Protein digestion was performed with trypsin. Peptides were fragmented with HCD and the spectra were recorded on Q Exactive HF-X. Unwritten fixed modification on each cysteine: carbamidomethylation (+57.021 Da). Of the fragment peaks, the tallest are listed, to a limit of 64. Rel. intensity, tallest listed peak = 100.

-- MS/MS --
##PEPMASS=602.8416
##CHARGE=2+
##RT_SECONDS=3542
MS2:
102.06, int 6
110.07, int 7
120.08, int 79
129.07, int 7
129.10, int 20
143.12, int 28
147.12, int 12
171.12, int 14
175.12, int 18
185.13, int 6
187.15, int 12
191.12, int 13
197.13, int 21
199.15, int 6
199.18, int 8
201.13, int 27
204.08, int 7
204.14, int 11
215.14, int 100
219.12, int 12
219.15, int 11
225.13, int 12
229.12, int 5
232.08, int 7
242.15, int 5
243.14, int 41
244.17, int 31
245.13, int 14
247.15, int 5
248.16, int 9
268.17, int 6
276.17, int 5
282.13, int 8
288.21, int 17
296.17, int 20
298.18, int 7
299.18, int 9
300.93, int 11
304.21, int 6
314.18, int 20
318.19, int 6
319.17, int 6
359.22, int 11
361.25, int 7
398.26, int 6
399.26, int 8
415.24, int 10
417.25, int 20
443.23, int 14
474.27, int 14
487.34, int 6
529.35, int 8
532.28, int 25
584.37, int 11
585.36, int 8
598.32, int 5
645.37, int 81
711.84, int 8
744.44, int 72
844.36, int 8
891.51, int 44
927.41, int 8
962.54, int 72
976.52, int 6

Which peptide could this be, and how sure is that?
EIAFVLDELR
Certainty: 0.99

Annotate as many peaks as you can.
215.14 → a2
645.37 → y5
120.08 → immonium F
962.54 → y8
744.44 → y6
891.51 → y7
243.14 → b2
201.13 → int LD-CO
532.28 → y4
314.18 → b3
296.17 → b3-H2O
417.25 → y3
175.12 → y1
288.21 → y2
443.23 → b4-H2O
191.12 → int AF-CO
219.12 → int AF
225.13 → b2-H2O
219.15 → int FV-CO
185.13 → int IA
102.06 → a1
318.19 → int AFV
229.12 → int LD
247.15 → int FV